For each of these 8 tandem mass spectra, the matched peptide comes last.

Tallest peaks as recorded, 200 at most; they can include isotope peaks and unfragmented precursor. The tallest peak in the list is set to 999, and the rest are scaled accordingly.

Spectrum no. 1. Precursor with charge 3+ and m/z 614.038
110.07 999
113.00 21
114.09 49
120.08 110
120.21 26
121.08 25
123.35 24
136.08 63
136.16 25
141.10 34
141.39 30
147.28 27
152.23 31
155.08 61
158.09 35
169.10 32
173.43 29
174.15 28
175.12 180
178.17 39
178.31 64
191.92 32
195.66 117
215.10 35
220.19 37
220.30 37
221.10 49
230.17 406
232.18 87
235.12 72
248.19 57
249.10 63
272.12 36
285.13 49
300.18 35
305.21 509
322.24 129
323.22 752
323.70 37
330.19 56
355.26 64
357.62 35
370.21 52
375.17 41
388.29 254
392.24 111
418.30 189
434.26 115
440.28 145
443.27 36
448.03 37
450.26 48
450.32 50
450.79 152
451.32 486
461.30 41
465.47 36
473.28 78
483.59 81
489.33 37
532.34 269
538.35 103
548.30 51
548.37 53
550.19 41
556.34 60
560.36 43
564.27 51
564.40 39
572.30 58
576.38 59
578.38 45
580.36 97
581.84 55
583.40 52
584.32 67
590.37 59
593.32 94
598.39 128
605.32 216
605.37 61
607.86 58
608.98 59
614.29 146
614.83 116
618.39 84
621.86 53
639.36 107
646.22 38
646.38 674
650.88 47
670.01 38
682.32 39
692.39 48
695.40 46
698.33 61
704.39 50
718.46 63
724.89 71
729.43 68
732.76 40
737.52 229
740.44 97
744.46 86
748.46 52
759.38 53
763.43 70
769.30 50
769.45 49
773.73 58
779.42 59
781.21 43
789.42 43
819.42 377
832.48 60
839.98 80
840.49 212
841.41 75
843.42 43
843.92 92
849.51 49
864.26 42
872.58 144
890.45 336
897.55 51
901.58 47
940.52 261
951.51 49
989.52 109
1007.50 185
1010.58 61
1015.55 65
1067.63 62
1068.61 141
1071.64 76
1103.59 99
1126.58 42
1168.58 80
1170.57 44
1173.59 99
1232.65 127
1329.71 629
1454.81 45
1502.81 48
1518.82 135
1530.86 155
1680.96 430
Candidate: [+304.2071]-K[+304.2071]YPNMFK[+304.2071]
Confidence in the match: 90%
Explained intensity: 16%; Organism: Mus musculus
Matched peaks:
120.08 → Imm-F
121.08 → Imm-F+i
136.08 → Imm-Y
305.21 → cleaved tag
450.79 → b2(2+)
451.32 → y1
556.34 → b4(2+)
598.39 → y2
621.86 → b5(2+)
695.40 → b6(2+)
729.43 → y3
737.52 → b1
872.58 → a2
940.52 → y5
1103.59 → y6

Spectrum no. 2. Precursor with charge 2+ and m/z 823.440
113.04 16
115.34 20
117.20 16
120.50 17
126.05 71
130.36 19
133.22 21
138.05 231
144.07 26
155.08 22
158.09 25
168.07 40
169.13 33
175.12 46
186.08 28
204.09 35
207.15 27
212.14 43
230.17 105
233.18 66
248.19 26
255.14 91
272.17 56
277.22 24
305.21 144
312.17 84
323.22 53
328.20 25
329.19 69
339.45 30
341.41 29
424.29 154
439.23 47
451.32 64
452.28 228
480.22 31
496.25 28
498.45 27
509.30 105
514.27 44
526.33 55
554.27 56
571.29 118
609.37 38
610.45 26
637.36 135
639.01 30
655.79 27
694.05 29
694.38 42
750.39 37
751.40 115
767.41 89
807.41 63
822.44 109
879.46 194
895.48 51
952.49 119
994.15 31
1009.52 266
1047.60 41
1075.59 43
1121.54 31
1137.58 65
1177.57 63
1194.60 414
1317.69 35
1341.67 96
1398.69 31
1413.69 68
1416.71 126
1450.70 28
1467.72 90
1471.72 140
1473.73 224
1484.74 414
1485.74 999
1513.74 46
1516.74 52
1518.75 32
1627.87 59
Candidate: [+304.2071]-FGQGGAGPVGGQGPR
Confidence in the match: 99%
Explained intensity: 45%; Organism: Mus musculus
Matched peaks:
155.08 → int. GP
158.09 → y1-NH3
175.12 → y1
255.14 → y2-NH3
272.17 → y2
305.21 → cleaved tag
312.17 → y3-NH3
329.19 → y3
424.29 → a1
439.23 → int. PVGGQ
452.28 → b1
496.25 → int. PVGGQG
509.30 → b2
514.27 → y5
554.27 → y6-NH3
571.29 → y6
609.37 → a3
637.36 → b3
694.38 → b4
750.39 → y8-NH3
751.40 → b5
767.41 → y8
807.41 → y9-NH3
879.46 → b7
895.48 → y10
952.49 → y11
1009.52 → y12
1047.60 → a9
1075.59 → b9
1137.58 → y13
1177.57 → y14-NH3
1194.60 → y14
1317.69 → b12

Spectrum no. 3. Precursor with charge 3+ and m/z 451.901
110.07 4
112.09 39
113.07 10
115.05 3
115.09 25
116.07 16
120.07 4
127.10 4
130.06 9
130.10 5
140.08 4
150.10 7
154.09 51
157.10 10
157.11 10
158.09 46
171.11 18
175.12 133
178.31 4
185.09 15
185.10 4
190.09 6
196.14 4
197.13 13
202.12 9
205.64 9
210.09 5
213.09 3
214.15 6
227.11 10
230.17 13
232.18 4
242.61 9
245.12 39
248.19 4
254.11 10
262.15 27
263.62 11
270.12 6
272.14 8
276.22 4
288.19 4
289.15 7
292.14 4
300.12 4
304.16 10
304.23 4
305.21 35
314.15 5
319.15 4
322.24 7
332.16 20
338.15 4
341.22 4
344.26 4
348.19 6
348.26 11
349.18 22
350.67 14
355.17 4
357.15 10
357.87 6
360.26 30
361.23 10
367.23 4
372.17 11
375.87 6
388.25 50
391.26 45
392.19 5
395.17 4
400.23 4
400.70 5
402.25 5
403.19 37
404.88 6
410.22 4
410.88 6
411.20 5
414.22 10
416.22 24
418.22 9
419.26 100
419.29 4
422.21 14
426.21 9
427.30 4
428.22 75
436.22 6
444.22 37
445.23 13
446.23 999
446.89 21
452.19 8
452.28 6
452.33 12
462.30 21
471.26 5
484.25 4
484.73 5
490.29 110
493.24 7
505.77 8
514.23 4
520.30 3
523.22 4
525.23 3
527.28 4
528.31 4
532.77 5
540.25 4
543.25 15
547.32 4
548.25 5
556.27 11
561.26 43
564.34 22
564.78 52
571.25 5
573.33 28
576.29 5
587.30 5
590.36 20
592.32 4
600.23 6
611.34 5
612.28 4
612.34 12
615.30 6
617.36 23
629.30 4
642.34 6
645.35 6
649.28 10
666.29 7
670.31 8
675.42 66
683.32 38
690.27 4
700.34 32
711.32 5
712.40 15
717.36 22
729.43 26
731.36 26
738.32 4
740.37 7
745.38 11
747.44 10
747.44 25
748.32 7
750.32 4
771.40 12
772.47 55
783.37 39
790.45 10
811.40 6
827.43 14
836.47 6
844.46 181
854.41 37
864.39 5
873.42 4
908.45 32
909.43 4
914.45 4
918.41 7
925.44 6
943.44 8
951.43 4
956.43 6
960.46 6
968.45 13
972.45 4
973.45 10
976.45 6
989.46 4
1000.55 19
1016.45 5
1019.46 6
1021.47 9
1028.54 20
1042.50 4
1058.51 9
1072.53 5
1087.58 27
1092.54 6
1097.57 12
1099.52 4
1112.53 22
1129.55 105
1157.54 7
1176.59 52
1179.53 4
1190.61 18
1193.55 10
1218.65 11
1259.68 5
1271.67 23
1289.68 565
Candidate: [+304.2071]-NAM[+15.9949]RDPSSR
Confidence in the match: 99%
Explained intensity: 47%; Organism: Mus musculus
Matched peaks:
112.09 → Imm-R-NH3
157.10 → int. PS-CO
157.11 → y1-H2O
158.09 → y1-NH3
175.12 → y1
185.09 → int. PS
213.09 → int. DP
245.12 → y2-NH3
262.15 → y2
272.14 → int. RD
300.12 → int. DPS
305.21 → cleaved tag
332.16 → y3-NH3
349.18 → y3
350.67 → y6-NH3(2+)
391.26 → a1
419.26 → b1
428.22 → y4-H2O
446.23 → y4
462.30 → a2
490.29 → b2
543.25 → y5-H2O
561.26 → y5
573.33 → b3-CH4SO
700.34 → y6-NH3
717.36 → y6
729.43 → b4-CH4SO
844.46 → b5-CH4SO
908.45 → b5
918.41 → y8-NH3
1028.54 → b7-CH4SO
1092.54 → b7

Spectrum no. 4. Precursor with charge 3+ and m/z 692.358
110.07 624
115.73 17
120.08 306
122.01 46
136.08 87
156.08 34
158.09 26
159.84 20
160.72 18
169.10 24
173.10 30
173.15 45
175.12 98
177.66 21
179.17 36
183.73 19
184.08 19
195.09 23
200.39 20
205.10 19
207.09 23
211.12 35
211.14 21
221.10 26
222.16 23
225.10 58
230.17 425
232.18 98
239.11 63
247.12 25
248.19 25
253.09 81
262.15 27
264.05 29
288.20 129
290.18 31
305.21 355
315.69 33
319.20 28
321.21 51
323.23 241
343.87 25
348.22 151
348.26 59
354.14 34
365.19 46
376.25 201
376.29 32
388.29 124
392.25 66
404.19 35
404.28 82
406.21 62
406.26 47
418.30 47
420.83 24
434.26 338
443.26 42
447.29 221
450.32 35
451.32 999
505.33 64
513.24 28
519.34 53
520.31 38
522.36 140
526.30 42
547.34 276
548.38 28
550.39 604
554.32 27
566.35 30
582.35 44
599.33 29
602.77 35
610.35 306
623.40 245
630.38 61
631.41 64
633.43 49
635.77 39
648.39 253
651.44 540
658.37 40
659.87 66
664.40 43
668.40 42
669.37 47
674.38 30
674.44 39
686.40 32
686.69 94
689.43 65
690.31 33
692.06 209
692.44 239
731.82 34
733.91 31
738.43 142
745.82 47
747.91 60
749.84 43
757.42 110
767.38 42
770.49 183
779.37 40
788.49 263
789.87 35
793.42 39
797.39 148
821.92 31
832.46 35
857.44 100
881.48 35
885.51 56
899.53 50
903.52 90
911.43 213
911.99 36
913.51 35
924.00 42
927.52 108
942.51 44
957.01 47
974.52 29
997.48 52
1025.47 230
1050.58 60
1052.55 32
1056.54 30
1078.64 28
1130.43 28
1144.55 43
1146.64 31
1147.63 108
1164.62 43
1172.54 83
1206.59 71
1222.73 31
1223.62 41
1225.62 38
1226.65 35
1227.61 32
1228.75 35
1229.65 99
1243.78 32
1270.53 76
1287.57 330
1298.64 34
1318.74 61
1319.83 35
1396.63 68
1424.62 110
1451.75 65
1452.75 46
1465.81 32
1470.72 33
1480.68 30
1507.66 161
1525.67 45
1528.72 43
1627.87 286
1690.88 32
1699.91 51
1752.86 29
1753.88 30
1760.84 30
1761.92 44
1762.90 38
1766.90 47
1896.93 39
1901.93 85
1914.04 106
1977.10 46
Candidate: [+304.2071]-EITC[+45.9877]NNFDHTVK[+304.2071]
Confidence in the match: 90%
Organism: Mus musculus
Matched peaks:
110.07 → Imm-H
120.08 → Imm-F
211.12 → int. HT-CO
221.10 → int. HT-H2O
225.10 → int. DH-CO
239.11 → int. HT
253.09 → int. DH
264.05 → int. C[+45.9877]N
305.21 → cleaved tag
354.14 → int. DHT
406.26 → a1
434.26 → b1
443.26 → y5-H2O(2+)
451.32 → y1
519.34 → a2
547.34 → b2
550.39 → y2
630.38 → b3-H2O
633.43 → y3-H2O
648.39 → b3
651.44 → y3
770.49 → y4-H2O
779.37 → b4-H2O
788.49 → y4
797.39 → b4
885.51 → y5-H2O
903.52 → y5
911.43 → b5
997.48 → a6
1025.47 → b6
1050.58 → y6
1164.62 → y7
1172.54 → b7
1270.53 → b8-NH3
1287.57 → b8
1396.63 → a9
1424.62 → b9
1507.66 → b10-H2O
1525.67 → b10
1528.72 → y10

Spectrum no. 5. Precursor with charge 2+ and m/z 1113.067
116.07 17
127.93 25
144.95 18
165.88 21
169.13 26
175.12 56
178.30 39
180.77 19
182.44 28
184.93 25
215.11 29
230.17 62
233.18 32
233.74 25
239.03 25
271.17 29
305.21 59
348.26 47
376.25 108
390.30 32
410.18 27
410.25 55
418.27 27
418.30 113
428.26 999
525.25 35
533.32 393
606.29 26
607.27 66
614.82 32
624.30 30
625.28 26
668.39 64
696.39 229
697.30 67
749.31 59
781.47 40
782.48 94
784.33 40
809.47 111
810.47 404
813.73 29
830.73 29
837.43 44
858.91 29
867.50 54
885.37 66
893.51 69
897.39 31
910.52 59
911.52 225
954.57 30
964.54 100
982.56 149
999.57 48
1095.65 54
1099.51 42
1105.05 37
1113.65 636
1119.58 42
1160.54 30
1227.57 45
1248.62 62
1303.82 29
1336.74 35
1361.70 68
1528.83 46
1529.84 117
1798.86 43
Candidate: [+304.2071]-AC[+45.9877]GDSTLTQITAGLDPVGR
Confidence in the match: 90%
Organism: Mus musculus
Matched peaks:
175.12 → y1
215.11 → y2-NH3
305.21 → cleaved tag
348.26 → a1
376.25 → b1
410.25 → y4-H2O
428.26 → y4
525.25 → b2
697.30 → b4
784.33 → b5
885.37 → b6
1099.51 → b8
1227.57 → b9
1528.83 → y15

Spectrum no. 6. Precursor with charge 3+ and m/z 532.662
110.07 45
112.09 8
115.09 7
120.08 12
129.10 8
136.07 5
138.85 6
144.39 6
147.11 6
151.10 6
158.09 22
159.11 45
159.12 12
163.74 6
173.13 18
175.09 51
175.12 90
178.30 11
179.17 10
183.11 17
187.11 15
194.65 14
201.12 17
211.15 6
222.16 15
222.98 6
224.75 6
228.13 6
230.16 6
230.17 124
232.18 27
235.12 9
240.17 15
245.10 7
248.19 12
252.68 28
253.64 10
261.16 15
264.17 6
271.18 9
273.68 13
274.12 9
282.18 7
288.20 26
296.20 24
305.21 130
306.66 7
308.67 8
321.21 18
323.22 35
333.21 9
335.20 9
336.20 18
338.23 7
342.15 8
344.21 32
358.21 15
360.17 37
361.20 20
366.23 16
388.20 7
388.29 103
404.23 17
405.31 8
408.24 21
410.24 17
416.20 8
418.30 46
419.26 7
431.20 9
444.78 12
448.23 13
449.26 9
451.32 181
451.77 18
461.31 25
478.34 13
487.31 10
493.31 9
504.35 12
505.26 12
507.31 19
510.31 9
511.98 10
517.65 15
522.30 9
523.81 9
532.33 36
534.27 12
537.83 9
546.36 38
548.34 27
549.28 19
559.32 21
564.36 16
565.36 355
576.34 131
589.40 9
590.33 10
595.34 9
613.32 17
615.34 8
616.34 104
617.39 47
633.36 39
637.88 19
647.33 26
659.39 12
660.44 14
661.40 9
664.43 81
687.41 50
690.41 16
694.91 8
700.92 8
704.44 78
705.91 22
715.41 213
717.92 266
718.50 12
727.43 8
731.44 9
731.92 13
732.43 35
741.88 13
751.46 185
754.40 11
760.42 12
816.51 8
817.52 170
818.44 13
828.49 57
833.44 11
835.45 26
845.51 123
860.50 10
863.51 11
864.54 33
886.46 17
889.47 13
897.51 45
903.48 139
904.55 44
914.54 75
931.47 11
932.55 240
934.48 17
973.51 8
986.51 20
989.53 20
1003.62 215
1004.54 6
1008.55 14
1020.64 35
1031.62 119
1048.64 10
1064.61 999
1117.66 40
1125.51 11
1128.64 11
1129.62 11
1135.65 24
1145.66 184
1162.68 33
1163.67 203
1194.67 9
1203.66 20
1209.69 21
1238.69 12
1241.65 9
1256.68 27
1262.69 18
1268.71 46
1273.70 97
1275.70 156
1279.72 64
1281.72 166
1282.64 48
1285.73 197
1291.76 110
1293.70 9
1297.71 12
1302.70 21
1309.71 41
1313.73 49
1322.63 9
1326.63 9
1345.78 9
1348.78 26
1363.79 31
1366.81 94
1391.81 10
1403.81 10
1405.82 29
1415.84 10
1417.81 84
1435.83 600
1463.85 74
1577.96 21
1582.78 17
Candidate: [+304.2071]-RDGVISVNK[+304.2071]
Confidence in the match: 99%
Explained intensity: 33%
Matched peaks:
112.09 → Imm-R-NH3
305.21 → cleaved tag
308.67 → b3-NH3(2+)
358.21 → b4-NH3(2+)
451.32 → y1
507.31 → b7-H2O(2+)
548.34 → y2-NH3
559.32 → b2-NH3
565.36 → y2
576.34 → b2
616.34 → b3-NH3
633.36 → b3
664.43 → y3
704.44 → a4
715.41 → b4-NH3
732.43 → b4
751.46 → y4
817.52 → a5
828.49 → b5-NH3
845.51 → b5
864.54 → y5
904.55 → a6
914.54 → b6-H2O
932.55 → b6
1003.62 → a7
1020.64 → y7
1031.62 → b7
1117.66 → y8-H2O
1145.66 → b8

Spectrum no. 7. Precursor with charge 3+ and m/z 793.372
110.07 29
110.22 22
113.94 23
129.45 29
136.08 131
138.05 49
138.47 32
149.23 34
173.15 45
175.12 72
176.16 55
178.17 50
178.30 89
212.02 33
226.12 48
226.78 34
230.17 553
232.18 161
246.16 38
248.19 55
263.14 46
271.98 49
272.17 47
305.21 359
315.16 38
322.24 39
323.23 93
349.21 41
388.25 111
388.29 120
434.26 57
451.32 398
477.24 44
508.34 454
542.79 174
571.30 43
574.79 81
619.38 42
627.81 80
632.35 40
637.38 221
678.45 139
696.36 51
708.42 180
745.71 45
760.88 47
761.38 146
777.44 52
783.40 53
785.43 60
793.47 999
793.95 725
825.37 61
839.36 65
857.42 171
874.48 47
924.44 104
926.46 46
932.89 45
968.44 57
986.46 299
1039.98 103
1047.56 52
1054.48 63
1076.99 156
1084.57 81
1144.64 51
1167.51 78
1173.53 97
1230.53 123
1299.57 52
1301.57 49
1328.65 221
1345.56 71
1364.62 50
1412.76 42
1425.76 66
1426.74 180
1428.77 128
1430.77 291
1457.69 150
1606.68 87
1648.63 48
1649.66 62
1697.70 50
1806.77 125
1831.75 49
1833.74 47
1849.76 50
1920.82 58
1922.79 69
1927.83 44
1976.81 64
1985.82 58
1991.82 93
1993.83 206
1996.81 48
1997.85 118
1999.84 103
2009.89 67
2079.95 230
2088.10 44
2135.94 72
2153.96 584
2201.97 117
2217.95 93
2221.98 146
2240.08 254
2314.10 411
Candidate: [+304.2071]-M[+15.9949]C[+45.9877]K[+304.2071]DEDEC[+45.9877]AEGK[+304.2071]
Confidence in the match: 90%
Organism: Mus musculus
Matched peaks:
305.21 → cleaved tag
451.32 → y1
508.34 → y2
574.79 → b4(2+)
619.38 → y3-H2O
637.38 → y3
708.42 → y4
857.42 → y5
968.44 → y6-H2O
986.46 → y6
1084.57 → b4-CH4SO
1230.53 → y8
1328.65 → b6-CH4SO
1345.56 → y9
1457.69 → b7-CH4SO
1606.68 → b8-CH4SO
1806.77 → b10-CH4SO

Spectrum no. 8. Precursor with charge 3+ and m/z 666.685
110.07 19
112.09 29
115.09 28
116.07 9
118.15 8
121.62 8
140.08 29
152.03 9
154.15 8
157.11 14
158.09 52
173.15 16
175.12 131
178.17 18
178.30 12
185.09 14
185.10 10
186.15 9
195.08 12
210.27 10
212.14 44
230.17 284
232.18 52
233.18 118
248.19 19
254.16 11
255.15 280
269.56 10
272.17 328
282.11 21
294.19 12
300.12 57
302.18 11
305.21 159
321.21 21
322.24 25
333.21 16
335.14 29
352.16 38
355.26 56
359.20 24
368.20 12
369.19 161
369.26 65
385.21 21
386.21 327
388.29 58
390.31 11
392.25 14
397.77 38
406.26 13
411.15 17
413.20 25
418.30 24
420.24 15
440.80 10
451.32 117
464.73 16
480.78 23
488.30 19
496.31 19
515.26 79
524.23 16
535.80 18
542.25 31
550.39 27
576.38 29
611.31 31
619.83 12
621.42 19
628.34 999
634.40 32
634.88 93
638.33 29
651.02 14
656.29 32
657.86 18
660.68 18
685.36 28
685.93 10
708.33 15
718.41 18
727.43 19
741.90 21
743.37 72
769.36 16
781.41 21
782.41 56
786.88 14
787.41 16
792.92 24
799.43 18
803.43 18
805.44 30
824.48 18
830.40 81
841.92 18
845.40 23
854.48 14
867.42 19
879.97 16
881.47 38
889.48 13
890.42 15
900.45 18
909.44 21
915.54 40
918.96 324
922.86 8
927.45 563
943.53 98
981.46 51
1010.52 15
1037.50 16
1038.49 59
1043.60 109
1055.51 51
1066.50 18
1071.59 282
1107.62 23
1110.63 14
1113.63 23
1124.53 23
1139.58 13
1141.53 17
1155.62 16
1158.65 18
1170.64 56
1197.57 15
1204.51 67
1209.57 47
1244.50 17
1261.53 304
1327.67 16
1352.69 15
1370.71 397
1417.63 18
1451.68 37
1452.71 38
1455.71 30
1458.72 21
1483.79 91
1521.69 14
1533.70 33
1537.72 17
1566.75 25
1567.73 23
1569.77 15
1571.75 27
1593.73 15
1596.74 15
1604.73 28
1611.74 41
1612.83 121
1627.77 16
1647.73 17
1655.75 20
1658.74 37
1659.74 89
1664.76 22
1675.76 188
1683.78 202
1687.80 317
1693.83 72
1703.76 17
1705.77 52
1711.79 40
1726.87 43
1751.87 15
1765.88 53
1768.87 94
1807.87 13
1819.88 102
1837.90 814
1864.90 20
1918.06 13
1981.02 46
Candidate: [+304.2071]-K[+304.2071]GC[+45.9877]QPSDIENPR
Confidence in the match: 90%
Organism: Mus musculus
Matched peaks:
112.09 → Imm-R-NH3
157.11 → y1-H2O
158.09 → y1-NH3
175.12 → y1
185.09 → int. PS
254.16 → y2-H2O
255.15 → y2-NH3
272.17 → y2
282.11 → int. PSD-H2O
300.12 → int. PSD
305.21 → cleaved tag
368.20 → y3-H2O
369.19 → y3-NH3
369.26 → b1(2+)
386.21 → y3
397.77 → b2(2+)
413.20 → int. PSDI
515.26 → y4
542.25 → int. PSDIE
611.31 → y5-NH3
619.83 → b6-NH3(2+)
628.34 → y5
656.29 → int. PSDIEN
660.68 → prec-H2O(3+)
743.37 → y6
830.40 → y7
909.44 → y8-H2O
915.54 → a3
927.45 → y8
943.53 → b3
1037.50 → y9-H2O
1038.49 → y9-NH3
1043.60 → a4
1055.51 → y9
1071.59 → b4
1204.51 → y10
1244.50 → y11-NH3
1261.53 → y11
1352.69 → b7-H2O
1370.71 → b7
1483.79 → b8
1612.83 → b9
1726.87 → b10

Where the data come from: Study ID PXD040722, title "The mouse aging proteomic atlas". organism=Mus musculus. Proteomic atlas of aging across eight mouse tissues (aorta, brain, heart, kidney, liver, lung, gastrocnemius muscle, abdominal skin) from male mice aged 6, 15, 24 and 30 months, with 4 biological replicates per age. Whole-tissue lysates and, for five tissues, a low-soluble protein-enriched fraction were analysed with TMT16plex labelling, so each multiplexed run combines all ages. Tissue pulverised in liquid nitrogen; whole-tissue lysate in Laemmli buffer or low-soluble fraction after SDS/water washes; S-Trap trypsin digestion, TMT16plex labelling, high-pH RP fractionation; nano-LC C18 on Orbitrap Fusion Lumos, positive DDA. Digestion enzyme: trypsin. For these measurements the instrument was Orbitrap Fusion Lumos.